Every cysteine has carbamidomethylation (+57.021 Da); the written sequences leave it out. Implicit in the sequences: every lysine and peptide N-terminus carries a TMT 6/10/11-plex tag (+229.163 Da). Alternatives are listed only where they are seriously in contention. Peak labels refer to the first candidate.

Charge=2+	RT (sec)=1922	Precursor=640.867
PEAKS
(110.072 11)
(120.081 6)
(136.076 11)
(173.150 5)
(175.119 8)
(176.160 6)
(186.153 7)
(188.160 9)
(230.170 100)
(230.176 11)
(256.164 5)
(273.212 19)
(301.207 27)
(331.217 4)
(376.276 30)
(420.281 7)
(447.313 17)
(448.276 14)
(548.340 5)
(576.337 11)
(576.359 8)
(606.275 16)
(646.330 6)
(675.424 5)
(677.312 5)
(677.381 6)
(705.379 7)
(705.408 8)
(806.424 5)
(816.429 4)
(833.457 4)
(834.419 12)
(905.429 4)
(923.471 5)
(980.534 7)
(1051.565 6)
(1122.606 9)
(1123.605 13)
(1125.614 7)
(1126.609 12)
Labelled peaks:
m/z 376.28: y1+ +K
m/z 447.31: y2+ +A
m/z 576.36: y3+ +E
m/z 833.46: y5+ +QE
m/z 301.21: b1+ +A
m/z 448.28: b2+ +F
m/z 576.34: b3+ +Q
m/z 705.38: b4+ +E
m/z 834.42: b5+ +E
m/z 816.43: y5-NH3+
m/z 273.21: a1+
m/z 420.28: a2+
m/z 548.34: a3+
m/z 677.38: a4+
m/z 806.42: a5+
m/z 120.08: F immonium
m/z 230.17: whole tag
Candidate: AFQEEAK (99%)
Modified residues: only the fixed ones | Chemical formula: C52[13C]8H95N11[15N]2O17 | Explained intensity: 61% | Bonds covered: 6 of 6 | From protein: Cytospin-A (SPECC1L, Q69YQ0) | Organism: Homo sapiens | Neutral mass: 1279.719 Da | Order not shown by the fragments: none

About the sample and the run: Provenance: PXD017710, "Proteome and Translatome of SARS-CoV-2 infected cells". Sample species: Homo sapiens. Recorded for this sample: run type: fraction series; material: cells; fraction: 3. Protein digestion was performed with trypsin. The mass spectrometer used was Q Exactive HF, with HCD as the fragmentation method.